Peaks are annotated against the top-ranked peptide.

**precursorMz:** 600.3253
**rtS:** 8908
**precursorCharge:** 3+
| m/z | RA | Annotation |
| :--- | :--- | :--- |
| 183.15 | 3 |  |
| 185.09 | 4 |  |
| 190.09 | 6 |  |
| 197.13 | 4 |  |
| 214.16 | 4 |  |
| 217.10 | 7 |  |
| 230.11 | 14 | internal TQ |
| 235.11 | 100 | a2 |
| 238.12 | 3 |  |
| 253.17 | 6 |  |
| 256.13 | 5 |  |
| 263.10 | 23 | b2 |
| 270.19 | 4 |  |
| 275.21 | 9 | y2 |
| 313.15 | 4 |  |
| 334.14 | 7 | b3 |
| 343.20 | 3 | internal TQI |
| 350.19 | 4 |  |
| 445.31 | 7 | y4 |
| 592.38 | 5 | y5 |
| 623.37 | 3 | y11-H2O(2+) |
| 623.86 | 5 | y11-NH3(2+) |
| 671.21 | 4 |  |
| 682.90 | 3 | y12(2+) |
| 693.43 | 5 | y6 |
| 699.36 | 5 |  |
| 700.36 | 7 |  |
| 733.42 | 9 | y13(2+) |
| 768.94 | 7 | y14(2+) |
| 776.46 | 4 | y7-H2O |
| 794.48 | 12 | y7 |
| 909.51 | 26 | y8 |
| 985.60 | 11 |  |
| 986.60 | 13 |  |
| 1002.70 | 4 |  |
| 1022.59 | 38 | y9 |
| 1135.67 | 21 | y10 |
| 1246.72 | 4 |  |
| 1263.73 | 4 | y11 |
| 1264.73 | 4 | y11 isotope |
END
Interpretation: DFATTQILDTTFGIKK - confident
Modified residues: none; Theoretical neutral mass: 1797.9513 Da; Precursor mass error: +1.6 ppm; Intensity explained: 75%; Bond coverage: 12 of 15; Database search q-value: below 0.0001; Observed mass: 1797.954 Da; Residues the ladder does not order: D1-F2, G13-I14

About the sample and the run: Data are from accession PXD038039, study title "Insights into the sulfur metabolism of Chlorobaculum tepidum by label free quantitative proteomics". Material from Chlorobaculum tepidum TLS was analysed. The sample: material: whole cell lysate; time: 40 hours post incubation. For digestion, trypsin was used. The technique used to fragment the peptides was HCD.